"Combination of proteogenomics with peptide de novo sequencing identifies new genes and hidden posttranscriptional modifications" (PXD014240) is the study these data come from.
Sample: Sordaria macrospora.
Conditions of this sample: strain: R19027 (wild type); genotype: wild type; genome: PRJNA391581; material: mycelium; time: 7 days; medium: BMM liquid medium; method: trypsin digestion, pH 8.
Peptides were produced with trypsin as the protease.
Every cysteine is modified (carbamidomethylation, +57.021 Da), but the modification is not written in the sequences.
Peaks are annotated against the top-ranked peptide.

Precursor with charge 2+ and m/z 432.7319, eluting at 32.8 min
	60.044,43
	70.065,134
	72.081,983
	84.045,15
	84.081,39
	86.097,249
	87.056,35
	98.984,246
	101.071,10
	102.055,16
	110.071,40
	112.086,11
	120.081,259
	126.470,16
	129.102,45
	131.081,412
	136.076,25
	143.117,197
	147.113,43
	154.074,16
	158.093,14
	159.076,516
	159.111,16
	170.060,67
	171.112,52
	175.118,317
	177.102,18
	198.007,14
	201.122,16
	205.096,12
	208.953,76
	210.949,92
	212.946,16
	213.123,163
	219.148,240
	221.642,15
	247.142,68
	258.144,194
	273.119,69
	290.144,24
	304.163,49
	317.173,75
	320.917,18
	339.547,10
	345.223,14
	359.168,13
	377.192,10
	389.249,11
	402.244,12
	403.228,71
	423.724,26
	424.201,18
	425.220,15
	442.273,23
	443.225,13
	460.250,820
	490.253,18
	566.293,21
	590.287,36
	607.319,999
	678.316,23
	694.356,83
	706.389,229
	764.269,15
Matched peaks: a_1 (60.044), imm V (72.081), imm L/I (86.097), imm R-17 (112.086), imm F (120.081), a_2 (131.081), internal AV-28 (143.117), y_1-17 (158.093), b_2 (159.076), internal AV (171.112), y_1 (175.118), internal FG-28 (177.102), internal FG (205.096), internal VF-28 (219.148), internal VF (247.142), b_3 (258.144), y_2-17 (273.119), y_2 (290.144), y_5^2+ (304.163), y_3 (403.228), parent-18^2+ (423.724), y_4-17 (443.225), y_4 (460.250), y_5-17 (590.287), y_5 (607.319), y_6 (706.389)
Plausible peptides: {"SAVFGIDR": "secure, 99%"}
Modifications: none | Precursor mass error: -1.0 ppm | Share of listed intensity explained: 79% | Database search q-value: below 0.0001 | Protein match: Ubiquitin-activating enzyme E1-like (SMACR_07257, A0A8S8ZMW9) | Position in protein: 383-390 | Taxon: Sordaria macrospora | Order not shown by the fragments: S1-A2